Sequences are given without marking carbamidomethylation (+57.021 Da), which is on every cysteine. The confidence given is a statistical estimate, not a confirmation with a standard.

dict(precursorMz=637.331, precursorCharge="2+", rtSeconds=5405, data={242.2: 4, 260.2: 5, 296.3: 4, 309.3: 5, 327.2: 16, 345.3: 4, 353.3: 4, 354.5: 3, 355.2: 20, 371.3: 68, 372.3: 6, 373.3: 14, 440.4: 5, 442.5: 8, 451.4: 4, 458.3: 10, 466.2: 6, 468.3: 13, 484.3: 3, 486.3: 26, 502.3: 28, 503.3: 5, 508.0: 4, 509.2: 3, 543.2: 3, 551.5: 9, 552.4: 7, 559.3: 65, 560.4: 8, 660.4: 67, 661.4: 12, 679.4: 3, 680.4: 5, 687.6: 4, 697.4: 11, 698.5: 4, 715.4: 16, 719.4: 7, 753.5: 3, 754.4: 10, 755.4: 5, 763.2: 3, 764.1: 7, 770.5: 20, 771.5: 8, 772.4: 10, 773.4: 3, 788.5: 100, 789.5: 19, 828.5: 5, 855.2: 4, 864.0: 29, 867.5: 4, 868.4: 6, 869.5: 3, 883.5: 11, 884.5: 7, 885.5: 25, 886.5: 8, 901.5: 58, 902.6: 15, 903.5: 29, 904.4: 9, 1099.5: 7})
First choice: GDSIIQTGMPVR, high, 99%
Modified residues: none
Formula: C53H92N16O18S
Calculated mass: 1272.6496 Da
Matched intensity: 81%
Bonds covered: 9 of 11
Source protein: UDP-N-acetylglucosamine--N-acetylmuramyl-(pentapeptide) pyrophosphoryl-undecaprenol N-acetylglucosamine transferase (murG, Q6MIG1)
Position in protein: 158-169
Taxon: Bdellovibrio bacteriovorus
Order taken from the database: G1-D2, P10-V11
Matched peaks:
mz,ion
242.2,b3-H2O
260.2,b3
345.3,a4
353.3,y3-H2O
355.2,b4-H2O
371.3,y3
372.3,y3 13C
373.3,b4
451.4,y8 2+
458.3,a5
468.3,b5-H2O
484.3,y4-H2O
486.3,b5
502.3,y4
503.3,y4 13C
508.0,y9 2+
551.5,y10 2+
559.3,y5
560.4,y5 13C
660.4,y6
661.4,y6 13C
697.4,b7-H2O
715.4,b7
754.4,b8-H2O
770.5,y7-H2O
771.5,y7-H2O 13C
772.4,b8
773.4,b8 13C
788.5,y7
789.5,y7 13C
883.5,y8-H2O
885.5,b9-H2O
901.5,y8
902.6,y8 13C
903.5,b9
904.4,b9 13C
1099.5,b11

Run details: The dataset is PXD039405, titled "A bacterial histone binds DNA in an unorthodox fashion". Conditions of this sample: organism: Bdellovibrio bacteriovorus; material: cells; extract: sucrose gradient top fraction (soluble cytosolic proteins); method: LTQ Orbitrap Velos, CID, 120 min stepped gradient. Cleavage enzyme: trypsin. Ions fragmented via CID. Fragment masses are of low resolution, good to about 0.5 m/z.